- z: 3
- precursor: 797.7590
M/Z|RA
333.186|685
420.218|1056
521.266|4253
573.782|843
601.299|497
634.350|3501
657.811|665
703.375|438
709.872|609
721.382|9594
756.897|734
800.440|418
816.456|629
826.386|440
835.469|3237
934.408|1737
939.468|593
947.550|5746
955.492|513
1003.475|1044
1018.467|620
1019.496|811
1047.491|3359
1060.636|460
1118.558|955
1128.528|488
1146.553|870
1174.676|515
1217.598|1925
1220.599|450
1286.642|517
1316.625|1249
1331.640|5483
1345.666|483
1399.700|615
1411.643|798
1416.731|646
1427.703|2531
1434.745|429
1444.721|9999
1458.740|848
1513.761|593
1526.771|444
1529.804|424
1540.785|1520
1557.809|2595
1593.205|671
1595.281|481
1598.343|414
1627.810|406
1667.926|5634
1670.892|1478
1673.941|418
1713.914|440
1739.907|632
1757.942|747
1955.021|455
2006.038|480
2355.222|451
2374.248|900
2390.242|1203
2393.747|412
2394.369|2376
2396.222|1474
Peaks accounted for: 333.19 -> y3; 420.22 -> y4; 521.27 -> y5; 634.35 -> y6; 721.38 -> y7; 947.55 -> y9; 1060.64 -> y10; 1174.68 -> y11; 934.41 -> b8; 1047.49 -> b9; 1146.55 -> b10; 573.78 -> b10(2+); 1217.60 -> b11; 1331.64 -> b12; 1444.72 -> b13; 1557.81 -> b14; 1670.89 -> b15; 703.38 -> y7-H2O; 816.46 -> y8-H2O; 1667.93 -> y16-H2O; 657.81 -> b12-NH3(2+); 1427.70 -> b13-NH3; 1540.79 -> b14-NH3; 1739.91 -> b16-H2O; 1955.02 -> b18-NH3; 1019.50 -> a9; 1118.56 -> a10; 1416.73 -> a13; 1529.80 -> a14
Proposed peptides:
- KPFDAM(ox)NNIVANLLLSLTSSAR	secure
Calculated mass: 2390.2628 Da | Precursor mass error: -3.2 ppm | Bond coverage: 12 of 21 | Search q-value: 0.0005 | Organism: Mus musculus

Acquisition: This sample is of Mus musculus origin. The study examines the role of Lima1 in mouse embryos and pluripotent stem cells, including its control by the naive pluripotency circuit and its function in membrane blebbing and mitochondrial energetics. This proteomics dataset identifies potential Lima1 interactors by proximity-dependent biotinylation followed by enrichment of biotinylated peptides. Conditions of this sample: treatment: proximity-dependent biotinylation of Lima1 interactors; extract: anti-biotin antibody enrichment of biotinylated peptides. The protein sample was treated with trypsin for digestion. Which instrument? timsTOF Pro. Fragment m/z values are singly charged equivalents where a charge could be assigned, and as recorded otherwise.